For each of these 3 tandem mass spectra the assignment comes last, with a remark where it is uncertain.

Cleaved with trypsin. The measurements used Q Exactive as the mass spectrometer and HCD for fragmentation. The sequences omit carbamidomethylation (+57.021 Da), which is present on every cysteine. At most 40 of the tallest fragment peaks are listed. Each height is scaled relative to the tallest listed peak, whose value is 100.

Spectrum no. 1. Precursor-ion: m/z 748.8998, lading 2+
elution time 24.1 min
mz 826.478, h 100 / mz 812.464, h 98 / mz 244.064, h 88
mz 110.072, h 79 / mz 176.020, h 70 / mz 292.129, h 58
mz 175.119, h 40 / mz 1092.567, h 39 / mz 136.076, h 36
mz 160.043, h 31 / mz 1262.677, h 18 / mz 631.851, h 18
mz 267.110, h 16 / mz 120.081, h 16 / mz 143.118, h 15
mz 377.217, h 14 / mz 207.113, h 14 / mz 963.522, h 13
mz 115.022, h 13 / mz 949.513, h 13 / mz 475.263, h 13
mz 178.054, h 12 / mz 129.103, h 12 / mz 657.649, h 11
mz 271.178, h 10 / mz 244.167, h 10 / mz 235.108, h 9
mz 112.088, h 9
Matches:
#1 AYGIE(me)HPEAGVALR [40%]
Interpreted peaks:
m/z 110.072: Imm-H
m/z 112.088: Imm-R-NH3
m/z 136.076: Imm-Y
m/z 175.119: y(1)
m/z 207.113: a(2)
m/z 235.108: b(2)
m/z 271.178: y(2)-NH3
m/z 292.129: b(3)
m/z 475.263: y(9)++
m/z 631.851: y(12)++
m/z 812.464: y(8)
m/z 949.513: y(9)
m/z 1092.567: y(10)
m/z 1262.677: y(12)

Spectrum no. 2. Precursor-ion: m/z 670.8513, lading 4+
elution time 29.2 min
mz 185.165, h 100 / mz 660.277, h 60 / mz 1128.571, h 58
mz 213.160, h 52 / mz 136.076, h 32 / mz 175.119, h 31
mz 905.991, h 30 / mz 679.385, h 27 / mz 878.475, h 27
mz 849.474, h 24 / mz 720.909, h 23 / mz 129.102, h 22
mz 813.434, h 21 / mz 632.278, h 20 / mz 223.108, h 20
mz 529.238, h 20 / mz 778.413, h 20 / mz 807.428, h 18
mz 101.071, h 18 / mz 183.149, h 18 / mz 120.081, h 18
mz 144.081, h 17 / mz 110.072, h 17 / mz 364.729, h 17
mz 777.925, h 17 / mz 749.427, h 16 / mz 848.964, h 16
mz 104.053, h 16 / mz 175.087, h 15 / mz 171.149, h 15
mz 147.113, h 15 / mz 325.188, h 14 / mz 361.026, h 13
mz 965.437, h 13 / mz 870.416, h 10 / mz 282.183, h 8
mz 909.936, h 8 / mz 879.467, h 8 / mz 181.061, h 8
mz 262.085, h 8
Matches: unknown

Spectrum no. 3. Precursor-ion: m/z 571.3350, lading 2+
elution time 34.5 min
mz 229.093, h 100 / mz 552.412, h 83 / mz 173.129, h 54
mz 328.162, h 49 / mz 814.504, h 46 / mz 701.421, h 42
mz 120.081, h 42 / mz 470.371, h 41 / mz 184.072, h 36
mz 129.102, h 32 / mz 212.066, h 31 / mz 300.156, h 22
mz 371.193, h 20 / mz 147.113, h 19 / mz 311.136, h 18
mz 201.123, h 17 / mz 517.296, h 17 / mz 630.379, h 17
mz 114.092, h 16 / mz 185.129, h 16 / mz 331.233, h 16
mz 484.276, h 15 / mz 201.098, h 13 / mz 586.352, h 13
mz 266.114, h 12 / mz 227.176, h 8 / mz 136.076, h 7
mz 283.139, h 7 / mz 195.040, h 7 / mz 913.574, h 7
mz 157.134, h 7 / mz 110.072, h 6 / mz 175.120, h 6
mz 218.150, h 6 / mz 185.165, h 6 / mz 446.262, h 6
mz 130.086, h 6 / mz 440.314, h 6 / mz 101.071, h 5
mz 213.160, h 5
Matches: unassigned